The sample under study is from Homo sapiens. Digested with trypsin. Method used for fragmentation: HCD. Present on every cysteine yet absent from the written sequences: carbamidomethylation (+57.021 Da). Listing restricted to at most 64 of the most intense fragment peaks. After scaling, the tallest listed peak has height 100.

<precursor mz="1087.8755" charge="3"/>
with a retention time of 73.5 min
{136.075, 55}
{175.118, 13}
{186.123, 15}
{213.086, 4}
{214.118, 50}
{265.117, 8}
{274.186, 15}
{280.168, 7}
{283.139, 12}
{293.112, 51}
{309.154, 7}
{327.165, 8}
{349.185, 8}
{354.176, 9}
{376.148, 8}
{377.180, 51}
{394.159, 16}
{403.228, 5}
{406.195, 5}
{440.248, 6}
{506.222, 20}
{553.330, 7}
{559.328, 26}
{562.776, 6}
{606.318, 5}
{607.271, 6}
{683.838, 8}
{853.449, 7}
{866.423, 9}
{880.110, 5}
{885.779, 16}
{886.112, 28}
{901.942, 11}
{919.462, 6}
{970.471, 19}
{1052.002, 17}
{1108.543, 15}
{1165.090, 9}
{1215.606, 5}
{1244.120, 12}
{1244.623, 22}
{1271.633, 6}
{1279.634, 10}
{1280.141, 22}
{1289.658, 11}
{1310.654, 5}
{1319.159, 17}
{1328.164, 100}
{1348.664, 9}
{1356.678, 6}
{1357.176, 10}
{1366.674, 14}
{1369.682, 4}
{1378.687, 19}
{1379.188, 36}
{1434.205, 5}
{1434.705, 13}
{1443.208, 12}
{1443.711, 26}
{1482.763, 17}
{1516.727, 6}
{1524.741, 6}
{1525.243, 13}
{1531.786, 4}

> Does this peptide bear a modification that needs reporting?
Yes; carbamylation on the N-terminus.

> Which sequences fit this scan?
(+43.01)-GIYETPAGTILYHAHLDIEAFTMDREVR 99%

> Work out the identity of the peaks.
imm Y at 136.075 | y1 at 175.118 | a2 at 186.123 | b2 at 214.118 | YE-CO internal at 265.117 | y2 at 274.186 | y4(2+) at 280.168 | YE internal at 293.112 | TPAG internal at 327.165 | a3 at 349.185 | YET-H2O internal at 376.148 | b3 at 377.180 | YET internal at 394.159 | y3 at 403.228 | IYE internal at 406.195 | PAGTI internal at 440.248 | b4 at 506.222 | PAGTIL internal at 553.330 | y4 at 559.328 | y9(2+) at 562.776 | b5 at 607.271 | y11(2+) at 683.838 | y14(2+) at 866.423 | y15(2+) at 901.942 | y16(2+) at 970.471 | y17(2+) at 1052.002 | y18(2+) at 1108.543 | y19(2+) at 1165.090 | y20(2+) at 1215.606 | y21(2+) at 1244.120 | y21(2+) 13C at 1244.623 | y22(2+) at 1279.634 | y22(2+) 13C at 1280.141 | y23-H2O(2+) at 1319.159 | y23(2+) at 1328.164 | y11-H2O at 1348.664 | y11 at 1366.674 | y24-H2O(2+) at 1369.682 | y24(2+) at 1378.687 | y24(2+) 13C at 1379.188 | y25-H2O(2+) at 1434.205 | y25-NH3(2+) at 1434.705 | y25(2+) at 1443.208 | y25(2+) 13C at 1443.711 | y26(2+) at 1524.741 | y26(2+) 13C at 1525.243

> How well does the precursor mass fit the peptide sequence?
By calculation the m/z is 1087.8714, which means an error of +3.7 ppm.

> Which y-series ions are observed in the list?
y1, y2, y3, y4, y9, y11, y14, y15, y16, y17, y18, y19, y20, y21, y22, y23, y24, y25 and y26.